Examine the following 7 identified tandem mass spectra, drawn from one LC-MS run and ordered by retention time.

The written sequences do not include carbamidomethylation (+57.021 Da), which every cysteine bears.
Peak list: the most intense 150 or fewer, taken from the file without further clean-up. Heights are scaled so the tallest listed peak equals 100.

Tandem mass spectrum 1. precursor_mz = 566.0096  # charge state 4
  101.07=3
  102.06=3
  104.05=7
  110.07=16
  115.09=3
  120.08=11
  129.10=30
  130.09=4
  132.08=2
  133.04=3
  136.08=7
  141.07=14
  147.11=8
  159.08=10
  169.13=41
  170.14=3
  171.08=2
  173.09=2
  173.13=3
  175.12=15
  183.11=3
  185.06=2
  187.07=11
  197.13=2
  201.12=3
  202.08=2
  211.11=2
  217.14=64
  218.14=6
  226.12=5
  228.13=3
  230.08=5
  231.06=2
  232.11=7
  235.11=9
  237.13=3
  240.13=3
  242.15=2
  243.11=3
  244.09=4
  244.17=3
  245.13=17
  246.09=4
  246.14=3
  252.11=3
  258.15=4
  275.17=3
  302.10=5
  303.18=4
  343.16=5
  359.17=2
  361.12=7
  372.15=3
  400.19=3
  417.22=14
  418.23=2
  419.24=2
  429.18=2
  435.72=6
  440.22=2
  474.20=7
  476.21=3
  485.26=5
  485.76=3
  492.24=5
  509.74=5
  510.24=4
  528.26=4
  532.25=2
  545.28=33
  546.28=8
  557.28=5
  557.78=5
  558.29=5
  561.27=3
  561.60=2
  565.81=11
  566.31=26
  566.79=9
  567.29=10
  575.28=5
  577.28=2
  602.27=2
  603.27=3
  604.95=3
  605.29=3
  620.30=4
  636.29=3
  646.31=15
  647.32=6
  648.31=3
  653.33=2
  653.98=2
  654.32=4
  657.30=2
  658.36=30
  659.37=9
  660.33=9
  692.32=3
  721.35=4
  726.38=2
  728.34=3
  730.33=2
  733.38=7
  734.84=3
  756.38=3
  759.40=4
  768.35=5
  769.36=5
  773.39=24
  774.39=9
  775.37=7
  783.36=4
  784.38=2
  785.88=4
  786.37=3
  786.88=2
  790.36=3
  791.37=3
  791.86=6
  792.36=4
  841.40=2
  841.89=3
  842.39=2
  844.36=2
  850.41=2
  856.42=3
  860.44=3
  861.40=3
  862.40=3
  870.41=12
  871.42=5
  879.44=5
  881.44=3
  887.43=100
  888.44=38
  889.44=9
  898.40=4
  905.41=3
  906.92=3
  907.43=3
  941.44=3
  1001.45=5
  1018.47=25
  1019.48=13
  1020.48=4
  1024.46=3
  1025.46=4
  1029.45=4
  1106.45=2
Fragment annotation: 147.11 -> y1 +K, 492.24 -> y5, 620.30 -> y6 +Q, 733.38 -> y7 +L, 435.72 -> y8 2+ +H, 485.26 -> y9 2+ +V, 721.35 -> y13 2+, 785.88 -> y14 2+ +E, 906.92 -> y16 2+ +NQ, 604.95 -> y16 3+, 653.98 -> y17 3+ +F, 692.32 -> y18 3+ +D, 187.07 -> b2 +AD, 302.10 -> b3 +D, 129.10 -> y1-H2O, 130.09 -> y1-NH3, 603.27 -> y6-NH3, 841.40 -> y15-NH3 2+, 898.40 -> y16-NH3 2+, 1029.45 -> y18-NH3 2+, 159.08 -> a2, 101.07 -> imm Q, 102.06 -> imm E, 110.07 -> imm H, 120.08 -> imm F, 485.76 -> y9 2+ isotope, 605.29 -> y16 3+ isotope, 654.32 -> y17 3+ isotope, 841.89 -> y15-NH3 2+ isotope, 842.39 -> y15-NH3 2+ 2nd isotope, 907.43 -> y16 2+ isotope
Likeliest peptide: ADDFNQESNRDVHLQSGSNK
Probability: 90%
Protein match: Uncharacterized protein (DPMN_074712, A0A9D4BEA1) | Observed mass: 2260.009 Da

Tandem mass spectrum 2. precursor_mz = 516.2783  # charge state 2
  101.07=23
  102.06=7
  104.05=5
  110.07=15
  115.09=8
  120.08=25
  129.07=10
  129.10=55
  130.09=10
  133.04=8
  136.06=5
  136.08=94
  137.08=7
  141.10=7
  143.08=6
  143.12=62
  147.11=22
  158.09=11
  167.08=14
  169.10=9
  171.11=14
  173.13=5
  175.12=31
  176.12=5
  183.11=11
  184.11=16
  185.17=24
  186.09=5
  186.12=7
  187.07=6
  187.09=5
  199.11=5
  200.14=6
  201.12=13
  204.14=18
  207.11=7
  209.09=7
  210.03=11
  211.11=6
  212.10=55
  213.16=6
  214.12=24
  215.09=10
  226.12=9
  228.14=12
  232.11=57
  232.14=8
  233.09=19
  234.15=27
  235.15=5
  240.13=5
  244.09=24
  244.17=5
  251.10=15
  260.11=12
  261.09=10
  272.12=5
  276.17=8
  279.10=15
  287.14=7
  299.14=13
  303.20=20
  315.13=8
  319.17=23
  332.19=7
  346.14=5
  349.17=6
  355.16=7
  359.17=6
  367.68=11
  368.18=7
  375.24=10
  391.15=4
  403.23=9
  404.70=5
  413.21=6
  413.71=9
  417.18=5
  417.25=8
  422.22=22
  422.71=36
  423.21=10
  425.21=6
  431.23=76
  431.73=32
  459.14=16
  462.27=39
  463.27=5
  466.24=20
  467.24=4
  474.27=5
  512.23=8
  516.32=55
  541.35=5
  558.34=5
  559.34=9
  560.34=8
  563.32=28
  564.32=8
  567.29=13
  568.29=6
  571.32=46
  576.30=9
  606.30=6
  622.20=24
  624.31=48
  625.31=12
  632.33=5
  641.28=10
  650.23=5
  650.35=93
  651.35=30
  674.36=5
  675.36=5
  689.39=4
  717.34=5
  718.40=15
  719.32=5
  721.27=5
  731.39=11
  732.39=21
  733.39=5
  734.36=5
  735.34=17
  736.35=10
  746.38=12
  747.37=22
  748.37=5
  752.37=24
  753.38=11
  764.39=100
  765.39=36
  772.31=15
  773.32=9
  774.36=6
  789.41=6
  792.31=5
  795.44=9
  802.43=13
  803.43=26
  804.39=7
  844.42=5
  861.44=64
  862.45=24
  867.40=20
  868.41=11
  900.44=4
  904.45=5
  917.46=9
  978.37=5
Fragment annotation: 175.12 -> y1 +R, 276.17 -> y2 +T, 375.24 -> y3 +V, 462.27 -> y4 +S, 563.32 -> y5 +T, 650.35 -> y6 +S, 764.39 -> y7 +N, 861.44 -> y8 +P, 431.23 -> y8 2+, 171.11 -> b2 +GL, 158.09 -> y1-NH3, 632.33 -> y6-H2O, 746.38 -> y7-H2O, 747.37 -> y7-NH3, 844.42 -> y8-NH3, 422.22 -> y8-H2O 2+, 422.71 -> y8-NH3 2+, 143.12 -> a2, 299.14 -> internal PNS, 176.12 -> y1 isotope, 423.21 -> y8-NH3 2+ isotope, 431.73 -> y8 2+ isotope, 463.27 -> y4 isotope, 564.32 -> y5 isotope, 651.35 -> y6 isotope, 748.37 -> y7-NH3 isotope, 765.39 -> y7 isotope, 862.45 -> y8 isotope
Likeliest peptide: GLPNSTSVTR
Probability: 99%
Protein match: HP domain-containing protein (DPMN_188841, A0A9D4IBQ5) | Observed mass: 1030.542 Da
Another precursor seems to contribute: GADAFPAAGQK, charge 2, m/z 516.76; its peaks: 129.07 -> b2, 147.11 -> y1, 244.09 -> b3, 315.13 -> b4, 332.19 -> y3, 403.23 -> y4, 474.27 -> y5, 571.32 -> y6, 904.45 -> y9

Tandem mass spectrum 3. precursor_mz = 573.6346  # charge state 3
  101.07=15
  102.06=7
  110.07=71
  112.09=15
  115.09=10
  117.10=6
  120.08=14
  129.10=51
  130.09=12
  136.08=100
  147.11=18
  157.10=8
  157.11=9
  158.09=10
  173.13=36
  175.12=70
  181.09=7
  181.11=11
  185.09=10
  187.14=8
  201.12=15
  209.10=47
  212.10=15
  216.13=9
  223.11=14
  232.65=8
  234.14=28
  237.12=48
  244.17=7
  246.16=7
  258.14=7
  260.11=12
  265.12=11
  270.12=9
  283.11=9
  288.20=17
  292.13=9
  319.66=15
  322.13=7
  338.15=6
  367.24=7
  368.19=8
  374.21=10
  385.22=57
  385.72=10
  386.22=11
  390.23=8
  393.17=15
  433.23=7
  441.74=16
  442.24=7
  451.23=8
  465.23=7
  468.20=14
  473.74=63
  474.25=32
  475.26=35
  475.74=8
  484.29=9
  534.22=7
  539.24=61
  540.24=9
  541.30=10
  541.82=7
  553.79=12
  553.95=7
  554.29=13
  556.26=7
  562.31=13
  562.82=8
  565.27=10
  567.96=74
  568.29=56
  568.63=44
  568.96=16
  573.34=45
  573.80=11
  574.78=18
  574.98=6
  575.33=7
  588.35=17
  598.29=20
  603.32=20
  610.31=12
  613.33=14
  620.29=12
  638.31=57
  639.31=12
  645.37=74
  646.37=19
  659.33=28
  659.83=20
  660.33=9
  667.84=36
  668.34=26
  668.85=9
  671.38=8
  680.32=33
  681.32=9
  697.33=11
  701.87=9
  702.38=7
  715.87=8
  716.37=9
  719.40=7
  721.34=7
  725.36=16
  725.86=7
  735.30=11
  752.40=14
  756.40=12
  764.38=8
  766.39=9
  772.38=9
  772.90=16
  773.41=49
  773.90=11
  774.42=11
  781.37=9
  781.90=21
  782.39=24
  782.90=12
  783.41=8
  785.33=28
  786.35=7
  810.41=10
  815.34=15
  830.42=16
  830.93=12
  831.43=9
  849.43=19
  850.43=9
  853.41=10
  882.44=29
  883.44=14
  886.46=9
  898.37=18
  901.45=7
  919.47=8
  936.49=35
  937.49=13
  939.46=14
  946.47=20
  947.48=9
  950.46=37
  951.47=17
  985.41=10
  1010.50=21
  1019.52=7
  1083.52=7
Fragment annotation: 175.12 -> y1 +R, 603.32 -> y5, 766.39 -> y6 +Y, 853.41 -> y7 +S, 950.46 -> y8 +P, 475.74 -> y8 2+, 553.79 -> y9 2+ +R, 667.84 -> y11 2+ +VE, 725.36 -> y12 2+ +D, 781.90 -> y13 2+ +L, 385.22 -> b3 +RLD, 484.29 -> b4 +V, 613.33 -> b5 +E, 659.33 -> b11 2+, 715.87 -> b12 2+ +L, 772.90 -> b13 2+ +N, 157.11 -> y1-H2O, 158.09 -> y1-NH3, 368.19 -> b3-NH3, 752.40 -> b6-NH3, 936.49 -> b8-NH3, 764.38 -> b13-NH3 2+, 567.96 -> parent-NH3 3+, 102.06 -> imm E, 112.09 -> imm R-NH3, 136.08 -> imm Y, 386.22 -> b3 isotope, 568.29 -> parent-NH3 3+ isotope, 568.63 -> parent-NH3 3+ 2nd isotope, 568.96 -> parent-NH3 3+ 3rd isotope, 659.83 -> b11 2+ isotope, 660.33 -> b11 2+ 2nd isotope, 668.34 -> y11 2+ isotope, 668.85 -> y11 2+ 2nd isotope, 725.86 -> y12 2+ isotope, 782.39 -> y13 2+ isotope, 782.90 -> y13 2+ 2nd isotope, 783.41 -> y13 2+ 3rd isotope, 937.49 -> b8-NH3 isotope, 951.47 -> y8 isotope
Likeliest peptide: RLDVERPSYSNLNR
Probability: 99%
Protein match: Tubulin alpha chain (DPMN_057971, A0A9D4HCW2) | Observed mass: 1717.882 Da

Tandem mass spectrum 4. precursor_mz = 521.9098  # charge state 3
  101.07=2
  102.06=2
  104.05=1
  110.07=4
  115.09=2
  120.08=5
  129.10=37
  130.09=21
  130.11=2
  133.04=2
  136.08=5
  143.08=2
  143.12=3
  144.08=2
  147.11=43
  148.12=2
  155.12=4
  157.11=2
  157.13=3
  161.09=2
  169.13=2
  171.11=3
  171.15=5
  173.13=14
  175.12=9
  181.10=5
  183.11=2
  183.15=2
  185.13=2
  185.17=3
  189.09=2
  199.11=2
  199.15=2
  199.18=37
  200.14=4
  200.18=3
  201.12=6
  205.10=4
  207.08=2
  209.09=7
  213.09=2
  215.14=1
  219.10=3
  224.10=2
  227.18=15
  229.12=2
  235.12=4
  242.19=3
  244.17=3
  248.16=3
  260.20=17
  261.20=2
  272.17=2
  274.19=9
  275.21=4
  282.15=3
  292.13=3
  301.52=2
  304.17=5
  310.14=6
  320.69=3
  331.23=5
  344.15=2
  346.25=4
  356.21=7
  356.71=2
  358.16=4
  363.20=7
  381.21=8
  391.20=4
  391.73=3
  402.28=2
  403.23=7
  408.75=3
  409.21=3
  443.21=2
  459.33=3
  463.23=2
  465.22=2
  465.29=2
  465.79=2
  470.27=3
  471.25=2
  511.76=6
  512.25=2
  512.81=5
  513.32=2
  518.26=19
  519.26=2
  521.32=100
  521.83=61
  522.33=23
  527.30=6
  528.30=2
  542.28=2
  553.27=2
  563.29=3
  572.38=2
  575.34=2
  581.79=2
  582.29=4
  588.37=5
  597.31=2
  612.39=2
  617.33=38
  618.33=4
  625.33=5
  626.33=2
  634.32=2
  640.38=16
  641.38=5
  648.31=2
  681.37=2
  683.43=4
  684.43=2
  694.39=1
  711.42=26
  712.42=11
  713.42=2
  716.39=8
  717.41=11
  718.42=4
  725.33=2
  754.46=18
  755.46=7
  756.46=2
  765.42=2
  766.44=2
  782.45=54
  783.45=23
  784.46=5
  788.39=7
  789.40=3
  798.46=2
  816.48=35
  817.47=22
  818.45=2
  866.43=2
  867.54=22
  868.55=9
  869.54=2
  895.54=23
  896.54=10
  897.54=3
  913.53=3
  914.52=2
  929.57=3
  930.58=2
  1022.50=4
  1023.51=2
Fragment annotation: 175.12 -> y1 +R, 625.33 -> y5, 788.39 -> y6 +Y, 463.23 -> y7 2+ +H, 1022.50 -> y8 +P, 511.76 -> y8 2+, 648.31 -> y11 2+ +DGT, 725.33 -> y13 2+ +GP, 157.11 -> y1-H2O, 304.17 -> y5-H2O 2+, 553.27 -> y9-H2O 2+, 581.79 -> y10-H2O 2+, 582.29 -> y10-NH3 2+, 144.08 -> a2, 110.07 -> imm H, 136.08 -> imm Y, 626.33 -> y5 isotope, 789.40 -> y6 isotope, 1023.51 -> y8 isotope
Likeliest peptide: NGPDGTPHYSLYSR
Probability: 90%
Protein match: Outer dense fiber protein 3 (DPMN_052261, A0A9D4CL53) | Observed mass: 1562.708 Da

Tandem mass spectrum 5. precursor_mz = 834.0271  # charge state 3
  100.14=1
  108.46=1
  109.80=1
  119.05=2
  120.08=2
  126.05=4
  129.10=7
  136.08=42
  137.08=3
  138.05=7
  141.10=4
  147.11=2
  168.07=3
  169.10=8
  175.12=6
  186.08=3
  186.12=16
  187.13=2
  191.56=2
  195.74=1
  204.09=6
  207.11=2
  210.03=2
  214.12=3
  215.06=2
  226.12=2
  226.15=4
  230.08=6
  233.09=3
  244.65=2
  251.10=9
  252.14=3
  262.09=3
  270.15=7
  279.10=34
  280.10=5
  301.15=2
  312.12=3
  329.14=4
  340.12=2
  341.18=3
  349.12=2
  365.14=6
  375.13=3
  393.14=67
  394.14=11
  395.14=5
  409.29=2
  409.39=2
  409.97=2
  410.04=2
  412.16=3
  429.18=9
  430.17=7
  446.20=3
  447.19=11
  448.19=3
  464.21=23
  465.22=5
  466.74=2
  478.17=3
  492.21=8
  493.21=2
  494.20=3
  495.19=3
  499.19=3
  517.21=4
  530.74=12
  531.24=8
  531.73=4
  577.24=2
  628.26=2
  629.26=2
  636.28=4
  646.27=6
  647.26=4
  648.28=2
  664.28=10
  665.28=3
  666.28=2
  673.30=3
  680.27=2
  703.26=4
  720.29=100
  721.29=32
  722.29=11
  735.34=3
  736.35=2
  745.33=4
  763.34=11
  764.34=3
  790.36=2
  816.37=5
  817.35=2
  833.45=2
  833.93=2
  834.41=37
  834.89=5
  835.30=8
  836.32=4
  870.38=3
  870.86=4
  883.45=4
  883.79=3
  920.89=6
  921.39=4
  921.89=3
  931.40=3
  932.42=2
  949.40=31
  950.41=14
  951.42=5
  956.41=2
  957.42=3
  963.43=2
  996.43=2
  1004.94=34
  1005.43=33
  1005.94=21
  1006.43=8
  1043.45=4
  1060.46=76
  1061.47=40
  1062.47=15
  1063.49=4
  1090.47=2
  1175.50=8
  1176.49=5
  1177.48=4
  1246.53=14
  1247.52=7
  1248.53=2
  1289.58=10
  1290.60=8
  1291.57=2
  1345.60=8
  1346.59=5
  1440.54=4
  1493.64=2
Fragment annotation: 175.12 -> y1 +R, 720.29 -> y5, 1060.46 -> y8 +PKD, 530.74 -> y8 2+, 1246.53 -> y10 +AD, 1345.60 -> y11 +V, 673.30 -> y11 2+, 920.89 -> y15 2+, 956.41 -> y16 2+ +A, 1004.94 -> y17 2+ +P, 279.10 -> b2 +YD, 393.14 -> b3 +N, 492.21 -> b4 +V, 703.26 -> y5-NH3, 375.13 -> b3-H2O, 251.10 -> a2, 365.14 -> a3, 464.21 -> a4, 141.10 -> internal PA-CO, 169.10 -> internal PA, 186.12 -> internal NV-CO, 214.12 -> internal NV, 226.12 -> internal PQ, 226.15 -> internal PK, 230.08 -> internal DN, 252.14 -> internal PAT-H2O, 262.09 -> internal TC, 270.15 -> internal PAT, 329.14 -> internal DNV, 341.18 -> internal DPK, 349.12 -> internal TCS, 395.14 -> internal CSF, 430.17 -> internal PATC, 494.20 -> internal CSFV, 517.21 -> internal PATCS, 664.28 -> internal PATCSF, 120.08 -> imm F, 136.08 -> imm Y, 137.08 -> imm Y isotope, 187.13 -> internal NV-CO isotope, 280.10 -> b2 isotope, 394.14 -> b3 isotope, 465.22 -> a4 isotope, 531.24 -> y8 2+ isotope, 665.28 -> internal PATCSF isotope, 666.28 -> internal PATCSF 2nd isotope, 721.29 -> y5 isotope, 921.39 -> y15 2+ isotope, 921.89 -> y15 2+ 2nd isotope, 1005.43 -> y17 2+ isotope, 1005.94 -> y17 2+ 2nd isotope, 1061.47 -> y8 isotope, 1062.47 -> y8 2nd isotope, 1247.52 -> y10 isotope, 1248.53 -> y10 2nd isotope, 1346.59 -> y11 isotope
Likeliest peptide: YDNVPATCSFVADPKDPQCCR
Probability: 99%
Protein match: Uncharacterized protein (DPMN_176532, A0A9D4E9N2) | Observed mass: 2499.059 Da

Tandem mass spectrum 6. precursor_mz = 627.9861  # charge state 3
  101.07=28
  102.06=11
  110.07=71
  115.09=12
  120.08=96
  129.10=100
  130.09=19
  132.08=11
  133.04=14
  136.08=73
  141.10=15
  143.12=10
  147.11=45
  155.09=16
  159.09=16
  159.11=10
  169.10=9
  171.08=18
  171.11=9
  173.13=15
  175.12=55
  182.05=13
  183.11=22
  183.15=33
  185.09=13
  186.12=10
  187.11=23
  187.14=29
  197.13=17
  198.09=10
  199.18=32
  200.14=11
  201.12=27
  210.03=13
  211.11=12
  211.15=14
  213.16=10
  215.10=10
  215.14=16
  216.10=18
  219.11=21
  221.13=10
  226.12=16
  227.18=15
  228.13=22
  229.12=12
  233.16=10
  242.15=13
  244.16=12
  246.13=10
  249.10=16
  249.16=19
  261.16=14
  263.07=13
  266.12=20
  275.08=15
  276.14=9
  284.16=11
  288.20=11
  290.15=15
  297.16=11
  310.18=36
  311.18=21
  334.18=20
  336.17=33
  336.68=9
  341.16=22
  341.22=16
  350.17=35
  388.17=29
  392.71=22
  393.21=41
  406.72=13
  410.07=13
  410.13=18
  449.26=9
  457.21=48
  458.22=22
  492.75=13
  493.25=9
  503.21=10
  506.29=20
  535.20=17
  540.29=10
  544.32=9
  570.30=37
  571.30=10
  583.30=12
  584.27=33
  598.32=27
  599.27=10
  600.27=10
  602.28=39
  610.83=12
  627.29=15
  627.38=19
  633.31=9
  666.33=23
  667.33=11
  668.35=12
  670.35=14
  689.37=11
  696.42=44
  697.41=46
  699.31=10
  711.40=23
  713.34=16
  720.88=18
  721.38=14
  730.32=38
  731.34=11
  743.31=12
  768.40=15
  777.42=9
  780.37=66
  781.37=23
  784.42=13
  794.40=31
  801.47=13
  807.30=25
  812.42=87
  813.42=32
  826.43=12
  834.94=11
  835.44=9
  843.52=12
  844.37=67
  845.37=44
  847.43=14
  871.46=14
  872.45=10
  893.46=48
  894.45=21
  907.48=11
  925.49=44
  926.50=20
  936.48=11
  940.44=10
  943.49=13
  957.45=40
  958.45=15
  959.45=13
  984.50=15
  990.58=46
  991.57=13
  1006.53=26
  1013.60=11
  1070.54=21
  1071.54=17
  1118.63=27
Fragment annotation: 147.11 -> y1 +K, 310.18 -> y2 +Y, 457.21 -> y3 +M(ox), 570.30 -> y4 +L, 730.32 -> y5 +C, 844.37 -> y6 +N, 957.45 -> y7 +L, 1070.54 -> y8 +L, 215.10 -> b2 +VD, 602.28 -> b6, 350.17 -> b7 2+ +P, 812.42 -> b8 +I, 406.72 -> b8 2+, 925.49 -> b9 +L, 129.10 -> y1-H2O, 130.09 -> y1-NH3, 393.21 -> y3-CH4SO, 506.29 -> y4-CH4SO, 666.33 -> y5-CH4SO, 780.37 -> y6-CH4SO, 893.46 -> y7-CH4SO, 940.44 -> y7-NH3, 1006.53 -> y8-CH4SO, 584.27 -> b6-H2O, 341.16 -> b7-H2O 2+, 794.40 -> b8-H2O, 907.48 -> b9-H2O, 187.11 -> a2, 784.42 -> a8, 341.22 -> internal LLN, 388.17 -> internal LNC, 535.20 -> internal NCLM(ox), 133.04 -> imm C(cam), 136.08 -> imm Y, 458.22 -> y3 isotope, 571.30 -> y4 isotope, 667.33 -> y5-CH4SO isotope, 781.37 -> y6-CH4SO isotope, 813.42 -> b8 isotope, 845.37 -> y6 isotope, 926.50 -> b9 isotope, 958.45 -> y7 isotope, 959.45 -> y7 2nd isotope
Likeliest peptide: VDKDGSPILLNCLM(ox)YK
Probability: 99%
Protein match: Dolichyl-diphosphooligosaccharide--protein glycosyltransferase subunit STT3A (DPMN_022692, A0A9D4NMX3) | Observed mass: 1880.936 Da

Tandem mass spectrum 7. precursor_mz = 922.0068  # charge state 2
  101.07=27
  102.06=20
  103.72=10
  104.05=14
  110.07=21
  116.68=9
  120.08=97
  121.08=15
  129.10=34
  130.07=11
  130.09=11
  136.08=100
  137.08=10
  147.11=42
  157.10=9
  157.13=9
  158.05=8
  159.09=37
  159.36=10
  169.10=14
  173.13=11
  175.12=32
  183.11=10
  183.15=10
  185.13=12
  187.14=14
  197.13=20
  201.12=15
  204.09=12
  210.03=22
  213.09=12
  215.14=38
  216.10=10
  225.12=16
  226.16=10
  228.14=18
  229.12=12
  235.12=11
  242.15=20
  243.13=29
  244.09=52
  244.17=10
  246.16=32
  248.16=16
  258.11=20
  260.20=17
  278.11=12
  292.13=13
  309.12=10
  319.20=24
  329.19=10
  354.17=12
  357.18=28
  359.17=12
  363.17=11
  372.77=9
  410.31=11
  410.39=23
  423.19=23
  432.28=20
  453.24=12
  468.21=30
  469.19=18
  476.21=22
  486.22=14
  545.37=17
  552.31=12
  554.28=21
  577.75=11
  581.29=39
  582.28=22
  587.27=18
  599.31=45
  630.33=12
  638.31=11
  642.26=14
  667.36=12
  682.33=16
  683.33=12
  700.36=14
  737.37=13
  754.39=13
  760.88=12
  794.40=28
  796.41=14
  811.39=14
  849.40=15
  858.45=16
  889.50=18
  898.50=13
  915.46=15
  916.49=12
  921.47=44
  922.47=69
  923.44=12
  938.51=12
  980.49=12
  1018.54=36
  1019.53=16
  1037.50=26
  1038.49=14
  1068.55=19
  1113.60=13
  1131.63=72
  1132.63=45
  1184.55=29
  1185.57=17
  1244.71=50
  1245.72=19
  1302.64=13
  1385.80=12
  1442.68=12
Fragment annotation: 147.11 -> y1 +K, 248.16 -> y2 +T, 319.20 -> y3 +A, 432.28 -> y4 +L, 545.37 -> y5 +L, 889.50 -> y8 +NTE, 1018.54 -> y9 +E, 1131.63 -> y10 +L, 1244.71 -> y11 +I, 243.13 -> b2 +EL, 486.22 -> b4 +EN, 599.31 -> b5 +L, 1068.55 -> b9, 129.10 -> y1-H2O, 130.09 -> y1-NH3, 225.12 -> b2-H2O, 354.17 -> b3-H2O, 468.21 -> b4-H2O, 469.19 -> b4-NH3, 581.29 -> b5-H2O, 582.28 -> b5-NH3, 102.06 -> a1, 215.14 -> a2, 357.18 -> internal LEN, 1132.63 -> y10 isotope, 1245.72 -> y11 isotope
Likeliest peptide: ELENLILENTELLATK
Probability: 99%
Protein match: RH1 domain-containing protein (DPMN_107133, A0A9D4K6K6) | Observed mass: 1841.999 Da

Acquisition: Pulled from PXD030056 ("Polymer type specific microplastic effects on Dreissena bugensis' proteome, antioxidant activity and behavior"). The origin of the sample is Dreissena rostriformis bugensis. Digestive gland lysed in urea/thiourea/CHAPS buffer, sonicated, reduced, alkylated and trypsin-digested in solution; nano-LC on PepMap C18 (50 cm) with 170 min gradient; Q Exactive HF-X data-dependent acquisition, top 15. The digest was prepared with trypsin. Acquired on Q Exactive HF-X.